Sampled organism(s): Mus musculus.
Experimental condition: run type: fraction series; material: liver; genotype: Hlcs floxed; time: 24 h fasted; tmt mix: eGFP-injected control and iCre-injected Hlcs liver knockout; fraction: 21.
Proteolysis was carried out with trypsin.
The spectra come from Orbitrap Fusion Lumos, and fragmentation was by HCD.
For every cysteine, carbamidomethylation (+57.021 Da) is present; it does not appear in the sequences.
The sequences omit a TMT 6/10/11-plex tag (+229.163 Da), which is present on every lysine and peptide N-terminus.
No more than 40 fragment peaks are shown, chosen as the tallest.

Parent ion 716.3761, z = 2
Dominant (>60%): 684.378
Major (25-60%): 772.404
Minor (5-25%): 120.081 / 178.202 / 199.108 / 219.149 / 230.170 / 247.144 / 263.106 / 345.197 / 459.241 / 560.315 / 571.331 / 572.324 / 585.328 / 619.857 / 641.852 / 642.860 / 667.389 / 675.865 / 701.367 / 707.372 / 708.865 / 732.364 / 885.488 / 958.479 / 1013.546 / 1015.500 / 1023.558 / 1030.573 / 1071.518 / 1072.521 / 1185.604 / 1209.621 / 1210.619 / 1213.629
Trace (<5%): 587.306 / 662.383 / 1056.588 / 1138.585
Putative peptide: DNLEALQRP[+15.9949]M, leaning; or DNLEALQRPM[+15.9949], doubtful
From protein: Microsomal triglyceride transfer protein large subunit (Mttp, O08601) | Location: 114-123 | Precursor neutral mass: 1430.738 Da
Annotated peaks, taking the likeliest candidate: 230.170 = tag ion, 263.106 = y2, 345.197 = b1, 459.241 = b2, 572.324 = b3, 585.328 = b8^2+, 641.852 = b9^2+, 701.367 = b4, 707.372 = precursor-18^2+, 772.404 = b5, 885.488 = b6, 1013.546 = b7